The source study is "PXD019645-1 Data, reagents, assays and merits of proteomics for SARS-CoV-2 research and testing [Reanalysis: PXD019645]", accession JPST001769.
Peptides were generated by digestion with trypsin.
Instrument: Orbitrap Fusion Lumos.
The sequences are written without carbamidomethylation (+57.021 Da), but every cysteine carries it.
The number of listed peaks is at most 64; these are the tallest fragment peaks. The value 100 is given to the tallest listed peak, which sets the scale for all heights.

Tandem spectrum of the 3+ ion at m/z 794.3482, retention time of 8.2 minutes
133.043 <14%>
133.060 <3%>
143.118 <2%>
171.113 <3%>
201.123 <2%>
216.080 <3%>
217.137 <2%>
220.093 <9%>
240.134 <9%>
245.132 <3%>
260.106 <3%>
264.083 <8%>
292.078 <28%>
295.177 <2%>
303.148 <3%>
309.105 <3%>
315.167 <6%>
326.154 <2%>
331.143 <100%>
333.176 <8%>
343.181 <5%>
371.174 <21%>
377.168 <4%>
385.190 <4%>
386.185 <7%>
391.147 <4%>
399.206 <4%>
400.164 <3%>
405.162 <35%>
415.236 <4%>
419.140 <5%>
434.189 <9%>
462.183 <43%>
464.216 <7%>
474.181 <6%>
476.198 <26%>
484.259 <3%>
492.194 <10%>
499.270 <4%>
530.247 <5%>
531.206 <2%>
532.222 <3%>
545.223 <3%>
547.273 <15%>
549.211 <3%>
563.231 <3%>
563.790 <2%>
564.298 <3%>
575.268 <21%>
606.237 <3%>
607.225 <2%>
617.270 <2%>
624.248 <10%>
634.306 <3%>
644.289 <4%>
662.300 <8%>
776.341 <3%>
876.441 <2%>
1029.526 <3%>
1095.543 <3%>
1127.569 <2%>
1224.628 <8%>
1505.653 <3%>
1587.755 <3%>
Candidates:
  QCSLNCISSGCHTSGDSLELR - 60%
Neutral mass: 2380.023 Da
What each peak is:
133.043  immonium C(cam)
876.441  y8
1505.653  y14